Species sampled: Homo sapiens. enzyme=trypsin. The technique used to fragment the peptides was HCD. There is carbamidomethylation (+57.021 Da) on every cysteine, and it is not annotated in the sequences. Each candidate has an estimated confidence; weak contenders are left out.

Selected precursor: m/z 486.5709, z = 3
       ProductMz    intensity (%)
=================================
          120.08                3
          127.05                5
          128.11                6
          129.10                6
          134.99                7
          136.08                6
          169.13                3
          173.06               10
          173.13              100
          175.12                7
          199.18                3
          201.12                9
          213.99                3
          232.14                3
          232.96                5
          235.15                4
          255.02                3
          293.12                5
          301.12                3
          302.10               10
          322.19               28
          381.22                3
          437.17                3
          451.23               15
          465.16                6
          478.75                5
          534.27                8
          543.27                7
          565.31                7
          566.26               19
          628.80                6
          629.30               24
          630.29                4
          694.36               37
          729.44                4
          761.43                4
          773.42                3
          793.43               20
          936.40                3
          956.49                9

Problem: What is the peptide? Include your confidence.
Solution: SLGDQ[Deamidated]YVKDEFR
Confidence: firm

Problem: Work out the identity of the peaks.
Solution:
immonium F 120.08
immonium Y 136.08
int. GD 173.06
a(2) 173.13
y(1) 175.12
b(2) 201.12
int. Q[Deamidated]Y 293.12
int. GDQ[Deamidated] 302.10
y(2) 322.19
y(3) 451.23
int. GDQ[Deamidated]Y 465.16
y(7)²⁺ 478.75
y(8)-H2O²⁺ 534.27
y(8)²⁺ 543.27
y(4) 566.26
y(10)²⁺ 629.30
y(5) 694.36
y(6) 793.43
y(7) 956.49

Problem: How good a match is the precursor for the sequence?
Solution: The mass error is +5.1 ppm, as the calculated m/z is 486.5684.

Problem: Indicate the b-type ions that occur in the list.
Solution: b2.

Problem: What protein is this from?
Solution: Succinate dehydrogenase assembly factor 3, mitochondrial (SDHAF3, Q9NRP4), residues 29 to 40.

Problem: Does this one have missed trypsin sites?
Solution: Cleavage was missed after K8, for a total of 1.